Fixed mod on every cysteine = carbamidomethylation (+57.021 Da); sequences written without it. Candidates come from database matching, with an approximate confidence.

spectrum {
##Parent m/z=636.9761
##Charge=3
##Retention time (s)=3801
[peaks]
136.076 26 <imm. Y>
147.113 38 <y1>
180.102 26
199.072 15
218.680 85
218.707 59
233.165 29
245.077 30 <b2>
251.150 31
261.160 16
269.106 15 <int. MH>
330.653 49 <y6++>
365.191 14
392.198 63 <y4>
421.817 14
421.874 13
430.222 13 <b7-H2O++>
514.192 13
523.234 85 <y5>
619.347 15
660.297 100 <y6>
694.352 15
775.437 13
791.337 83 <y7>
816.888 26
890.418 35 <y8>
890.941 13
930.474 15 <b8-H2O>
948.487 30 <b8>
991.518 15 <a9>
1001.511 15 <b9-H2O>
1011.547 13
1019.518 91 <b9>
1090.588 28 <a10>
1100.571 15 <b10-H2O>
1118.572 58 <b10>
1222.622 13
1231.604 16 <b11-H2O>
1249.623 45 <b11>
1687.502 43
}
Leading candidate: EDVYRITAAVMHMGGMK
Reliability: 99%
Modifications: none; Explained intensity: 65%; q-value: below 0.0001; Measured neutral mass: 1907.906 Da; Residues whose order the peaks leave open: E1-D2, V3-A8, G14-M16

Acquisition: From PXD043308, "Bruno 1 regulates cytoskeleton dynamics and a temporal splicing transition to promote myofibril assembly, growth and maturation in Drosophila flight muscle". In terms of species, the sample is from Drosophila melanogaster. Conditions of this sample: material: flight muscle. Cleaved with trypsin. The spectra come from Q Exactive HF, and fragmentation was by HCD.